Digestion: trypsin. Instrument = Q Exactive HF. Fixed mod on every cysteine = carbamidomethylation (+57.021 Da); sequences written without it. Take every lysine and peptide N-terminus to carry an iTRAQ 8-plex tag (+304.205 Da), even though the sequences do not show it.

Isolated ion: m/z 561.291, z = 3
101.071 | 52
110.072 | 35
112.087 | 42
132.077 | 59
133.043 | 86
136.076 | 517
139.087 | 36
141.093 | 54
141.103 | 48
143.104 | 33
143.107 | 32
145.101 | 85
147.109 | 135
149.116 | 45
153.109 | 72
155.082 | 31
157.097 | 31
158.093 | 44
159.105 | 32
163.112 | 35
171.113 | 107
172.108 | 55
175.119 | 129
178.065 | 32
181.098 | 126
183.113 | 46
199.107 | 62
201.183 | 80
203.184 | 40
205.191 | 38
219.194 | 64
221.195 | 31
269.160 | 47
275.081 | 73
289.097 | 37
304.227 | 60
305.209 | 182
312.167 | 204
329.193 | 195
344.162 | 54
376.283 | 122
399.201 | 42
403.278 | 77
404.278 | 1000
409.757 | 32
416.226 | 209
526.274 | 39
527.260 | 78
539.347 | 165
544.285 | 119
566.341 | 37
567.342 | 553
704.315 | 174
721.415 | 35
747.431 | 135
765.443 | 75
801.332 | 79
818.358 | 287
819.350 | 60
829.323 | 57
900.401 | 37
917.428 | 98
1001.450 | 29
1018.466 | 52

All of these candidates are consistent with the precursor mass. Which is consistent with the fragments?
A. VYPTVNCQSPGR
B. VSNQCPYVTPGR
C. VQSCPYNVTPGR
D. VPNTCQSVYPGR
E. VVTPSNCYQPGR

Candidate A, VYPTVNCQSPGR.

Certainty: almost certain, 99%
Ion assignments:
Q immonium: 101.071
R-17 immonium: 112.087
C(cam) immonium: 133.043
Y immonium: 136.076
int. PG: 155.082
y1-17: 158.093
int. PT-28: 171.113
y1: 175.119
int. PT-18: 181.098
int. PT: 199.107
int. NC: 275.081
int. CQ: 289.097
y3-17: 312.167
y3: 329.193
a1: 376.283
y4-17: 399.201
b1: 404.278
y4: 416.226
y5-18: 526.274
y5-17: 527.260
a2: 539.347
y5: 544.285
b2: 567.342
y6: 704.315
b4-18: 747.431
b4: 765.443
y7-17: 801.332
y7: 818.358
y8-17: 900.401
y8: 917.428
y9-17: 1001.450
y9: 1018.466